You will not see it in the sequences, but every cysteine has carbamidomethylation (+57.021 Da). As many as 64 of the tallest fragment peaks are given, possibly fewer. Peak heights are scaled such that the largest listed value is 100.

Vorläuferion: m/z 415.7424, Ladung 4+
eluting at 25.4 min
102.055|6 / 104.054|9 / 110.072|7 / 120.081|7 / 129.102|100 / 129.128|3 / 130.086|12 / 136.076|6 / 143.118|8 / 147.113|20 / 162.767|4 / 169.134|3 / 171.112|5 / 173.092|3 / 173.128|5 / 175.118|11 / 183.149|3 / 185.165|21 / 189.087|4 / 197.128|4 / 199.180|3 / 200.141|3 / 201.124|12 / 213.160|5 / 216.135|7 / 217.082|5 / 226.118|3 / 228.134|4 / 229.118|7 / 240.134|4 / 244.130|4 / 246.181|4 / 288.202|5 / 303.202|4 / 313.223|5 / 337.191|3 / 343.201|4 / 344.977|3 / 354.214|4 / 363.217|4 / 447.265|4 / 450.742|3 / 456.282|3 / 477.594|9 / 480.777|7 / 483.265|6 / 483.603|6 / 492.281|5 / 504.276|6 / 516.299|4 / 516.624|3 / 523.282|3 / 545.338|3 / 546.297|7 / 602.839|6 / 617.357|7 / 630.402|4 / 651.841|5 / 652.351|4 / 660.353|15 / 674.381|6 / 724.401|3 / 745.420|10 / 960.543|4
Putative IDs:
#1 IVKDLMSKAEKNGVK, 0.99
Chemical formula: C72H130N20O22S; Share of listed intensity explained: 56%; Backbone bonds with an ion: 11 of 14; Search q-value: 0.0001; Measured neutral mass: 1658.940 Da; Residues the ladder does not order: I1-V2, S7-K8, K11-N12
Annotation:
102.055,immonium E
104.054,immonium M
129.102,y1-H2O
130.086,y1-NH3
147.113,y1
185.165,a2
213.160,b2
246.181,y2
303.202,y3
456.282,b4
480.777,y9(2+)
483.265,y13(3+)
483.603,y13(3+) iso1
545.338,y5
546.297,y10(2+)
602.839,y11(2+)
651.841,y12-NH3(2+)
660.353,y12(2+)
674.381,y6
724.401,y13(2+)
745.420,y7
960.543,y9

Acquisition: Source species: Homo sapiens. The study examines PRMT5, a symmetric arginine dimethyltransferase, and its interacting nuclear and mitochondrial proteins in human cells, and evaluates arginine methylation of these partners. Protease used: trypsin. Fragmentation: HCD; instrument: Orbitrap Exploris 240.